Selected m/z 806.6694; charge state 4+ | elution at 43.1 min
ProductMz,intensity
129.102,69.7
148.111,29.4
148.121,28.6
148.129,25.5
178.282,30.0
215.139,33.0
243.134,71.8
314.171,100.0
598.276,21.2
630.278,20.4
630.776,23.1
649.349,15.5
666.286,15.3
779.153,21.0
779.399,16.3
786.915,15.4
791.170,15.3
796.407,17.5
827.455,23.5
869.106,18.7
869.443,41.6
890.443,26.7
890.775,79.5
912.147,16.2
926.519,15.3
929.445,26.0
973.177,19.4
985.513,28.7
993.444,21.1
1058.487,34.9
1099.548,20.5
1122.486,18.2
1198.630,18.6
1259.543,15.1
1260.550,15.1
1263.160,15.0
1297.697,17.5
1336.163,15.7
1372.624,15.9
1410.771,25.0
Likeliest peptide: IEALKPFGGIRIEDNVVIHENNVENM(+15.99)TR
Confidence in the match: probable, 90%
Monoisotopic mass: 3222.6455 Da; Mass error: +0.9 ppm; Matched intensity: 53%; Backbone bonds with an ion: 9 of 27; Source protein: Xaa-Pro dipeptidase (pepQ, Q8X8I1); Residues: 411-438; Stretches of unproven order: I1-E2, L4-K5, P6-N15, N21-V23, E24-R28
Fragment ions: 314.171 = b3, 890.775 = y23³⁺ isotope, 243.134 = b2, 1058.487 = y9-CH4SO, 215.139 = a2, 890.443 = y23³⁺, 929.445 = y8-CH4SO, 827.455 = b15²⁺, 630.776 = y10²⁺ isotope, 598.276 = y10-CH4SO²⁺, 993.444 = y8, 630.278 = y10²⁺, 1122.486 = y9, 1372.624 = y11, 926.519 = b17²⁺, 666.286 = y5, 1260.550 = y10 isotope, 1259.543 = y10

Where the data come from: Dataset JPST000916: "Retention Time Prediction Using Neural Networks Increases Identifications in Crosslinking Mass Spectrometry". Organism of origin: Escherichia coli. Recorded for this sample: material: Fanconi anaemia monoubiquitin ligase complex; extract: SCX fractionation; fraction: SCX 25 to 28. Proteins were proteolysed with trypsin. Run on Q Exactive.